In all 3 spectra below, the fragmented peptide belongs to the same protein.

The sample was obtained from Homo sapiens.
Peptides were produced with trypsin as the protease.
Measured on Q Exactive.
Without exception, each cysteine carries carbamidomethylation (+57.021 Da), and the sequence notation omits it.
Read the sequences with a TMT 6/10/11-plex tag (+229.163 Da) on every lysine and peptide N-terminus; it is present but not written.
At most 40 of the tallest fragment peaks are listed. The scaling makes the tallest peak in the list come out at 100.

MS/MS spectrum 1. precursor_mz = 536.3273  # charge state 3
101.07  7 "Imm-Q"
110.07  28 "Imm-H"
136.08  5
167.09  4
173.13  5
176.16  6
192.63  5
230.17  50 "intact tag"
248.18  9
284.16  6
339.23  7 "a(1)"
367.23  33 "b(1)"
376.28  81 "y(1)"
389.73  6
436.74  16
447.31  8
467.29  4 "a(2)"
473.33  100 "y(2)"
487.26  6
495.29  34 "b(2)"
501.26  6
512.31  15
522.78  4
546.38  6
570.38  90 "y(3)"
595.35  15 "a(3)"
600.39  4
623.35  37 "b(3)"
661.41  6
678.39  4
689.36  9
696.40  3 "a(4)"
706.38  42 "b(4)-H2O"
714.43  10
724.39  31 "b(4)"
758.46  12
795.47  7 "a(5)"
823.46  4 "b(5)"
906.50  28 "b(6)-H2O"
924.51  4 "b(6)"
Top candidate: HQQTVTIPPK 99%

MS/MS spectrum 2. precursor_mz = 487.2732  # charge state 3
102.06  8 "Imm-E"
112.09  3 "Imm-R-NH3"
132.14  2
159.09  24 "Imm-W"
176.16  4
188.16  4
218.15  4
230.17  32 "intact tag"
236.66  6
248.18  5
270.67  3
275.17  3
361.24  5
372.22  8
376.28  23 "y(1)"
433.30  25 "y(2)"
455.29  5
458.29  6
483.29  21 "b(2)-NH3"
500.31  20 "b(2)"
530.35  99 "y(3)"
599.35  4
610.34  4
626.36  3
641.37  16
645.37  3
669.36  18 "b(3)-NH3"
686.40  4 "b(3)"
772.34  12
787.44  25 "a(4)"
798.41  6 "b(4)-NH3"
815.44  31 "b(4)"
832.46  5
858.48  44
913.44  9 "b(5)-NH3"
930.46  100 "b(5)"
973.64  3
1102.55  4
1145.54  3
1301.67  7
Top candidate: NRWEDPGK 99%

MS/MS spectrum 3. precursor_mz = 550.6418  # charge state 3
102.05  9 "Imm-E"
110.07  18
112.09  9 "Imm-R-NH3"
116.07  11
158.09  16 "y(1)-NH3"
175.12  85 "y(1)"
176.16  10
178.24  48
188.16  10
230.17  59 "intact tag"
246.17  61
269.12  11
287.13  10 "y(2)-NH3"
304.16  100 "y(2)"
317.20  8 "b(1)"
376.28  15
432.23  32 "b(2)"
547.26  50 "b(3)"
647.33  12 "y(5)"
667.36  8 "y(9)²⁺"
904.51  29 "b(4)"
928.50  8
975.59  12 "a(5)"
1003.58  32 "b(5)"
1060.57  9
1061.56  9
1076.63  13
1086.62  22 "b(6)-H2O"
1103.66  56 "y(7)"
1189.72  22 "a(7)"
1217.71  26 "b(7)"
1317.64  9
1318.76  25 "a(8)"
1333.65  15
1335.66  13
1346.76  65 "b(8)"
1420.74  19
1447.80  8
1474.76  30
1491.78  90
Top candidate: SDDKVTLEER 99%

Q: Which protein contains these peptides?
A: Complement C3 (C3, P01024).